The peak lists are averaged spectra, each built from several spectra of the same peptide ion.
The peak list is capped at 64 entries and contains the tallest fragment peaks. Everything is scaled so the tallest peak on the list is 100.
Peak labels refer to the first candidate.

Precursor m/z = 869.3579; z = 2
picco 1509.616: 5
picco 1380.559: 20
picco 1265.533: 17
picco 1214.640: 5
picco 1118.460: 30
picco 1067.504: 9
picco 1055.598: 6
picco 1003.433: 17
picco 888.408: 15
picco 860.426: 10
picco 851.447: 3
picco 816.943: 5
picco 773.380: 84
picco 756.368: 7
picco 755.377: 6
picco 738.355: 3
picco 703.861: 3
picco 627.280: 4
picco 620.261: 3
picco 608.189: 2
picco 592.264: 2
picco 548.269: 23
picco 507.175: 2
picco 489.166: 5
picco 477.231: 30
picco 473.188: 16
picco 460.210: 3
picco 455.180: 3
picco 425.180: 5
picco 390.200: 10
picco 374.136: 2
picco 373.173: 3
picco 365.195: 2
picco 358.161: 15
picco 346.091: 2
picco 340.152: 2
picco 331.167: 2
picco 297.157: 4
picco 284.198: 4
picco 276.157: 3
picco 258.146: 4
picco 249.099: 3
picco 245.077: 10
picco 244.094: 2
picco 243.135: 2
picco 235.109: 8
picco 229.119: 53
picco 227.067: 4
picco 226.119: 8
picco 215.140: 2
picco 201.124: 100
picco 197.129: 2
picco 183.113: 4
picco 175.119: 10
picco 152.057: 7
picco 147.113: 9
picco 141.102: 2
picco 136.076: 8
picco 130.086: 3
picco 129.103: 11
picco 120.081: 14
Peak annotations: 147.113 -> y(1), 276.157 -> y(2), 390.200 -> y(3), 477.231 -> y(4), 548.269 -> y(5), 773.380 -> y(7), 888.408 -> y(8), 1003.433 -> y(9), 1118.460 -> y(10), 1265.533 -> y(11), 1380.559 -> y(12), 229.119 -> b(2), 358.161 -> b(3), 473.188 -> b(4), 620.261 -> b(5), 129.103 -> y(1)-H2O, 130.086 -> y(1)-NH3, 258.146 -> y(2)-H2O, 373.173 -> y(3)-NH3, 755.377 -> y(7)-H2O, 340.152 -> b(3)-H2O, 455.180 -> b(4)-H2O, 201.124 -> a(2), 592.264 -> a(5), 215.140 -> int(LE-CO), 226.119 -> int(PQ), 227.067 -> int(ED-H2O), 243.135 -> int(LE), 244.094 -> int(NE), 245.077 -> int(ED), 297.157 -> int(PQA), 346.091 -> int(DDD), 507.175 -> int(EDFD), 627.280 -> int(PQASNE), 120.081 -> imm. F
Interpretation: DLEDFDDDPQASNEK
Estimated confidence: very high, 99%
Mods: none | Elemental formula: C71H104N18O33 | Monoisotopic mass: 1736.7013 Da | Protein: Protein IscX (iscX, P0C0L9) | Position in protein: 38-52 | Species: Escherichia coli | Stretches of unproven order: D1-L2, P9-Q10

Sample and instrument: The sample under study is from Escherichia coli. MS2 fragmentation method: HCD.